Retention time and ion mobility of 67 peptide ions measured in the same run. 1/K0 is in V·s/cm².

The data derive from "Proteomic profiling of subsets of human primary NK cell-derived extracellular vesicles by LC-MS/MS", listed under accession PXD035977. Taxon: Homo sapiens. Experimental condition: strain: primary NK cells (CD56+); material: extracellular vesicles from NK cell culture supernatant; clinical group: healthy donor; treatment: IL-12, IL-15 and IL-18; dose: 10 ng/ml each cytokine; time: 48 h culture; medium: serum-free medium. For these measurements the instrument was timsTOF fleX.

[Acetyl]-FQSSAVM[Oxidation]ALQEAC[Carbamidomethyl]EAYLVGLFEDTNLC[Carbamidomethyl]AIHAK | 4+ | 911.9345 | 62.6 min | 1.122
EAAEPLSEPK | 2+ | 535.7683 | 11.1 min | 0.860
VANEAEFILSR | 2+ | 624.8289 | 27.7 min | 0.918
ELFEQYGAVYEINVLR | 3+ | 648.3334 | 48.1 min | 0.935
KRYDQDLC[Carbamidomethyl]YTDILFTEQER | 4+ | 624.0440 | 32.1 min | 0.871
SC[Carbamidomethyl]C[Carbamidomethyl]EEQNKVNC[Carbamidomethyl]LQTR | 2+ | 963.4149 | 9.1 min | 1.114
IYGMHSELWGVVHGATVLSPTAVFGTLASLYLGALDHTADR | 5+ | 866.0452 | 65.1 min | 1.100
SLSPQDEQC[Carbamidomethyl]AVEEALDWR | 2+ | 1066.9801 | 43.8 min | 1.166
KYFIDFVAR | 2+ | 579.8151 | 28.1 min | 0.905
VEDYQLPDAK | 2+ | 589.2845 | 17.2 min | 0.903
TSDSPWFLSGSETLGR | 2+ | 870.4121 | 38.8 min | 1.075
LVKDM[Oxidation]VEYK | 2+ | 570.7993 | 9.1 min | 0.900
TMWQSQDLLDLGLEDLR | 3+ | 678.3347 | 55.8 min | 0.937
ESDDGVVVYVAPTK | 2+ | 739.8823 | 23.8 min | 1.005
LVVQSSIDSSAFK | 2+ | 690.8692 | 25.6 min | 0.975
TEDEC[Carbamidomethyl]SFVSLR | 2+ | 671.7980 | 23.5 min | 0.946
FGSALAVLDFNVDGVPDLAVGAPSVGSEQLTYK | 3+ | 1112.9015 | 58.9 min | 1.160
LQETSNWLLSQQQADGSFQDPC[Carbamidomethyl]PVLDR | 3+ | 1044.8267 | 42.7 min | 1.076
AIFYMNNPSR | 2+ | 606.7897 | 22.0 min | 0.883
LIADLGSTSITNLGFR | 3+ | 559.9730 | 44.1 min | 0.866
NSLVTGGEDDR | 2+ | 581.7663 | 9.8 min | 0.890
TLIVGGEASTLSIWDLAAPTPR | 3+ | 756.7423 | 54.6 min | 1.019
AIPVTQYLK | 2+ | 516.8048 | 25.7 min | 0.854
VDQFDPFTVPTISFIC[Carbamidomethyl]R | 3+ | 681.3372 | 56.1 min | 0.968
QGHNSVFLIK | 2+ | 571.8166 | 16.4 min | 0.900
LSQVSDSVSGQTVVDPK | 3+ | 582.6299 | 19.8 min | 0.884
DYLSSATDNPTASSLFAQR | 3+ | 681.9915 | 36.5 min | 0.980
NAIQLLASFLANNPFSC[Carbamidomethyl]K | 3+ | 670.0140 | 64.5 min | 0.963
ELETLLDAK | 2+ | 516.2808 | 25.9 min | 0.863
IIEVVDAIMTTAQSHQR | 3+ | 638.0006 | 38.9 min | 0.904
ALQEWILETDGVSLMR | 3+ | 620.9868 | 50.0 min | 0.911
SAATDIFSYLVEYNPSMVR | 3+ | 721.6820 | 57.6 min | 0.936
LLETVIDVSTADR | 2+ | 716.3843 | 32.3 min | 0.992
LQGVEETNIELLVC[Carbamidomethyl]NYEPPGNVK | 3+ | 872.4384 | 44.8 min | 1.082
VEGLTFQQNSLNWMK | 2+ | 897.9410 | 39.1 min | 1.124
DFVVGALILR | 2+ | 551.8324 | 47.8 min | 0.904
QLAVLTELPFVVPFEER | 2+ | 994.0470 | 60.0 min | 1.167
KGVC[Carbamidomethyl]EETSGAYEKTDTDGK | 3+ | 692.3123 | 8.3 min | 0.951
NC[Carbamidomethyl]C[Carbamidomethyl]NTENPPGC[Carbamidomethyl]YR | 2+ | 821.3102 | 9.2 min | 1.001
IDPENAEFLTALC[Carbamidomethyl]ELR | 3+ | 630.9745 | 50.9 min | 0.913
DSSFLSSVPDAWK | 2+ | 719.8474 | 41.2 min | 0.983
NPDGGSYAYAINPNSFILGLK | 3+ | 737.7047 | 50.5 min | 1.001
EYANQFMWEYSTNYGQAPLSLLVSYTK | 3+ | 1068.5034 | 58.7 min | 1.079
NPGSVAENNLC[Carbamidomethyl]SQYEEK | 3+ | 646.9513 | 17.3 min | 0.884
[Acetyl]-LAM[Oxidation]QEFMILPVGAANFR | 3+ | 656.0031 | 56.2 min | 0.966
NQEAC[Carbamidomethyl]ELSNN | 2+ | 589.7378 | 9.9 min | 0.878
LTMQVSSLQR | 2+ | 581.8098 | 20.5 min | 0.882
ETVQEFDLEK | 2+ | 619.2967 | 21.5 min | 0.917
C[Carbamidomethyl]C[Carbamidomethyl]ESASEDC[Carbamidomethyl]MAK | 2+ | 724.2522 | 8.3 min | 0.964
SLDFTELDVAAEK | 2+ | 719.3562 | 35.5 min | 0.986
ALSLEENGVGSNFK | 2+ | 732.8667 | 25.0 min | 1.006
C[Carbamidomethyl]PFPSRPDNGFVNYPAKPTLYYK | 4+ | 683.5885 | 29.0 min | 0.965
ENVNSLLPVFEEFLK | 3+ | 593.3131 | 60.0 min | 0.883
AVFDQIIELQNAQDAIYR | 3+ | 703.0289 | 48.3 min | 0.975
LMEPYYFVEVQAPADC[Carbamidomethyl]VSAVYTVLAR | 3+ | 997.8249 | 58.8 min | 1.085
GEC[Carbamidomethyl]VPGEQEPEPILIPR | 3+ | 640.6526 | 31.7 min | 0.874
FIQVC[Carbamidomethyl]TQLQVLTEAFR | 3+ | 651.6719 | 54.6 min | 0.911
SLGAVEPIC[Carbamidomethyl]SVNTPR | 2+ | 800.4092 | 25.2 min | 1.026
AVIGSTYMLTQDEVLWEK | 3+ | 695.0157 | 45.0 min | 0.944
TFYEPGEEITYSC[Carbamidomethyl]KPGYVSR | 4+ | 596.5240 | 25.9 min | 0.892
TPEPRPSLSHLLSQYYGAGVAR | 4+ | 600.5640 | 31.2 min | 0.872
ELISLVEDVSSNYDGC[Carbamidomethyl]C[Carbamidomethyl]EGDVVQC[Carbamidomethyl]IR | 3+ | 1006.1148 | 47.5 min | 1.045
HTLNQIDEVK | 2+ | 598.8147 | 10.8 min | 0.959
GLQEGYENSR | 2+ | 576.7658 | 9.2 min | 0.897
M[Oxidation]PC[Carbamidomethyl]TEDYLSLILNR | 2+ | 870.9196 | 46.8 min | 1.107
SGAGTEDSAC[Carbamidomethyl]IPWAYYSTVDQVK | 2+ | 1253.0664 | 40.2 min | 1.269
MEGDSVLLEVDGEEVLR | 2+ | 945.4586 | 42.3 min | 1.144